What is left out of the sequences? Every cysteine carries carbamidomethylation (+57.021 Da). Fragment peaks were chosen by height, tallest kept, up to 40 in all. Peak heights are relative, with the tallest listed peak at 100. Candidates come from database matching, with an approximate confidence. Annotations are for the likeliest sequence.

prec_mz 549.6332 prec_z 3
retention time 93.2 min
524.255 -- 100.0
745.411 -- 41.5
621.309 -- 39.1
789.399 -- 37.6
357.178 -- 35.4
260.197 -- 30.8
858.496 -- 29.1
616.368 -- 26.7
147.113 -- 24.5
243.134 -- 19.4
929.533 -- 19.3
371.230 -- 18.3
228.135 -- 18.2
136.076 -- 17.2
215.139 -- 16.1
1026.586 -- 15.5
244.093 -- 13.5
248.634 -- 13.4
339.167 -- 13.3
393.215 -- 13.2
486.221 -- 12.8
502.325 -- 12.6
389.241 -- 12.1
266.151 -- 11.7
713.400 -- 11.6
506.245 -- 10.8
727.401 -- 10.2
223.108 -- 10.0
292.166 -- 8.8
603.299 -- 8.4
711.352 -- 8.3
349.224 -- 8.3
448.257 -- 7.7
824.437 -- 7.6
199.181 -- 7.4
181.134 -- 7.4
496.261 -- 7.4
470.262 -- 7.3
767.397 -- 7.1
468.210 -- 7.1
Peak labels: 136.076 is Imm-Y | 147.113 is y1 | 215.139 is LE-CO internal | 228.135 is NL internal | 243.134 is LE internal | 244.093 is EN internal | 260.197 is y2 | 266.151 is PPA internal | 292.166 is b2 | 339.167 is LEN-H2O internal | 357.178 is LEN internal | 371.230 is y3-H2O | 389.241 is y3 | 393.215 is b3 | 470.262 is LENL internal | 486.221 is ENLE internal | 496.261 is a4 | 502.325 is y4 | 506.245 is b4-H2O | 524.255 is b4 | 603.299 is b5-H2O | 616.368 is y5 | 621.309 is b5 | 727.401 is y6-H2O | 745.411 is y6 | 789.399 is b7 | 858.496 is y7 | 929.533 is y8 | 1026.586 is y9
Match: KYTMPPALENLEIK, secure, 99%
PTMs: none | Formula: C75H123N17O22S | Precursor mass error: +1.7 ppm | Share of listed intensity explained: 87% | Cleavages seen: 12 of 13 | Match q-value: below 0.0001 | Protein: Glucokinase (HMPREF0397_1096, D5RD11) | Protein positions: 284-297 | Organism: Fusobacterium nucleatum | Neutral mass: 1645.878 Da

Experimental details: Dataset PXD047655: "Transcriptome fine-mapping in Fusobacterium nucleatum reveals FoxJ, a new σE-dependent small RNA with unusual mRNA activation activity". Sample source (organism): Fusobacterium nucleatum subsp. nucleatum ATCC 23726. Experimental condition: strain: ATCC 23726; material: cells; genome: NZ_CP028109.1. Enzyme: trypsin. Which instrument and fragmentation? Orbitrap Fusion and HCD.